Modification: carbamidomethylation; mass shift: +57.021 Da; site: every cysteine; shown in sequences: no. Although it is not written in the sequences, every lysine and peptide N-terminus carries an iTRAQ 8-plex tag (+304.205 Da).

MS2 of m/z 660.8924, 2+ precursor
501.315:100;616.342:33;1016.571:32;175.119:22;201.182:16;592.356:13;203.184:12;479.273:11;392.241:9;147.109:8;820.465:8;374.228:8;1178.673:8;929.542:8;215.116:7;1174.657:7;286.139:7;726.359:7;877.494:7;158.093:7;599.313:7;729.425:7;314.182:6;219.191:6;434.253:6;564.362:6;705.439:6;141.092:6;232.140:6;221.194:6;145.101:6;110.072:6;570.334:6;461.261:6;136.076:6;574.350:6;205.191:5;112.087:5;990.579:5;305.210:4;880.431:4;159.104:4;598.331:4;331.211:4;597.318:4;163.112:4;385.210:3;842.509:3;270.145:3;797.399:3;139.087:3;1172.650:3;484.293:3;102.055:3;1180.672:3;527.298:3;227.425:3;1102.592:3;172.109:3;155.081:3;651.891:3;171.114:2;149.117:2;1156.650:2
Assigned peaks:
y1	175.12
y2	232.14
y3	331.21
y5	501.32
y6	616.34
y7	729.43
y8	842.51
y9	929.54
b1	392.24
b2	479.27
b3	592.36
b4	705.44
b5	820.47
b6	877.49
b7	990.58
y1-NH3	158.09
y2-NH3	215.12
y3-NH3	314.18
y5-NH3	484.29
y6-NH3	599.31
b2-H2O	461.26
b3-H2O	574.35
a3	564.36
precursor-H2O^2	651.89
int. GL	171.11
int. IN[Deamidated]G	286.14
int. N[Deamidated]GLV	385.21
imm. R-NH3	112.09
intact tag	305.21
Best hit: SSLIN[Deamidated]GLVGR
Confidence: confident
PTMs: deamidation on N5 | Formula: C50[13C]7H101N16[15N]O18 | Calculated mass: 1319.7716 Da | Precursor mass error: -1.0 ppm | Share of listed intensity explained: 60% | Cleavages seen: 9 of 9 | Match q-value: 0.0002 | Organism: Capra hircus | Precursor neutral mass: 1319.770 Da | Order taken from the database: none

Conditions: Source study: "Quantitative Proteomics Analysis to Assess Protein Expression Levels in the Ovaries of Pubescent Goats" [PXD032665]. The specimen is from Capra hircus. The sample: strain: Anhui white goat; material: ovary; itraq mix: prepubertal and pubertal ovaries. The proteins had been digested by trypsin. Data were collected on Q Exactive HF.